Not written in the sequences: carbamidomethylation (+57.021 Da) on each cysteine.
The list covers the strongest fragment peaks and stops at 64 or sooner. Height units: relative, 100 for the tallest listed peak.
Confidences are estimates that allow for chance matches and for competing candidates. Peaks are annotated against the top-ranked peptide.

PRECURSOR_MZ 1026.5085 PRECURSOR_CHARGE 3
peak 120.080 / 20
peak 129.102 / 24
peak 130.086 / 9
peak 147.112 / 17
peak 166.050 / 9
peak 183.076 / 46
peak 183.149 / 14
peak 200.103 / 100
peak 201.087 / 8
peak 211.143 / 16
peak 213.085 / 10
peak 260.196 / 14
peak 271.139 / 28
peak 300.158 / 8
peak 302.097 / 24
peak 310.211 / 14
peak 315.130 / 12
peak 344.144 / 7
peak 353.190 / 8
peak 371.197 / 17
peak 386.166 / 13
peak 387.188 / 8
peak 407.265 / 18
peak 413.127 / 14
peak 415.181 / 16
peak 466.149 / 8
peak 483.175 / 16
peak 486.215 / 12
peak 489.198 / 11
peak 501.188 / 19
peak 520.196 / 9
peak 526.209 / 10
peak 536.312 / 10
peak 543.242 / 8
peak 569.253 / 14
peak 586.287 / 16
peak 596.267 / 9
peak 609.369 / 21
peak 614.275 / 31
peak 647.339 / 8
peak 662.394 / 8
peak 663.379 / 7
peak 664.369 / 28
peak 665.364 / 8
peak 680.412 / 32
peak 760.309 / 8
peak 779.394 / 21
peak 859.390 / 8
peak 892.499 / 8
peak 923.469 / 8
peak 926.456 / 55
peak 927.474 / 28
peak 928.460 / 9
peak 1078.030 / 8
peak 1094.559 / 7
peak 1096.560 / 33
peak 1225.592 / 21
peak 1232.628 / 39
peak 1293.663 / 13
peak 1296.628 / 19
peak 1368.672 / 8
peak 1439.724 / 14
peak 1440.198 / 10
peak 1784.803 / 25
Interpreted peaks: 147.11 -> y1; 260.20 -> y2; 407.27 -> y3; 536.31 -> y4; 664.37 -> y5; 779.39 -> y6; 926.46 -> y7; 1096.56 -> y9; 1225.59 -> y10; 1296.63 -> y11; 1784.80 -> y15; 928.46 -> y16++; 1078.03 -> y19++; 1232.63 -> y22++; 1439.72 -> y26++; 200.10 -> b2; 271.14 -> b3; 386.17 -> b4; 501.19 -> b5; 614.28 -> b6; 923.47 -> b9; 1094.56 -> b11; 1293.66 -> b13; 647.34 -> b13++; 129.10 -> y1-H2O; 130.09 -> y1-NH3; 183.08 -> b2-NH3; 483.18 -> b5-H2O; 596.27 -> b6-H2O; 183.15 -> int. LP-CO; 201.09 -> int. EA; 211.14 -> int. LP; 213.09 -> int. PD; 302.10 -> int. ADD; 310.21 -> int. PLV; 315.13 -> int. QAD; 344.14 -> int. DDL; 415.18 -> int. ADDL; 489.20 -> int. PDFE; 609.37 -> int. PLVGNK; 120.08 -> F immonium
Likeliest peptide: AQADDLPLVGNKAPDFEAEAVFDQEFIK
Confidence: very strong, 99%
PTMs: none | Elemental formula: C139H209N33O46 | Precursor mass error: +0.2 ppm | Intensity explained: 76% | Bonds covered: 19 of 27 | Measured neutral mass: 3076.504 Da | Residues the ladder does not order: A1-Q2, P7-V9, G10-N11, P14-E17, A20-V21

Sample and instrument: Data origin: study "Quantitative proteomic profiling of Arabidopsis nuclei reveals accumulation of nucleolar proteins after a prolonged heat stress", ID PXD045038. The biological material was derived from Arabidopsis thaliana. Sample details: strain: Col-0; material: seedling nuclei; time: 15-day-old seedlings; medium: MS medium with 1% sucrose; extract: nuclear protein extract. Peptides were generated by digestion with trypsin. MS/MS acquired on Q Exactive Plus.